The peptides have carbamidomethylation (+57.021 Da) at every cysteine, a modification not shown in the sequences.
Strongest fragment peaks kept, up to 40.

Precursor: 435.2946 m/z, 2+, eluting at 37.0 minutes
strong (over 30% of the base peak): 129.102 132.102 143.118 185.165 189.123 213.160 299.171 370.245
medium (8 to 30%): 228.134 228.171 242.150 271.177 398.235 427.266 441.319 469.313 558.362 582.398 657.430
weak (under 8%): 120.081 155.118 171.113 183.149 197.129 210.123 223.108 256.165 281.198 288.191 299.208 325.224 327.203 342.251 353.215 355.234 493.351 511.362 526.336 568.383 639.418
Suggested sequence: LVVKAAVGL
Match confidence: 99%
Calculated mass: 868.5746 Da; Matched intensity: 66%; Bonds covered: 6 of 8; Observed mass: 868.575 Da; Order taken from the database: L1-V2, K4-A5
Peak labels:
- y1, 132.102
- y2-H2O, 171.113
- a2, 185.165
- y2, 189.123
- b2, 213.160
- int(AVG), 228.134
- int(VK), 228.171
- int(AAV), 242.150
- int(KAA), 271.177
- y3, 288.191
- int(AAVG), 299.171
- int(VKA), 299.208
- int(VKAA), 370.245
- b5-H2O, 493.351
- b5, 511.362
- y6, 558.362
- b6, 582.398
- y7, 657.430

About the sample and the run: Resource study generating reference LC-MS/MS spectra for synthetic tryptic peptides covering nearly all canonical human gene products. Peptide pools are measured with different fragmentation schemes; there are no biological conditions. Fragmentation = HCD. No biological sample was used; the peptides were synthesised.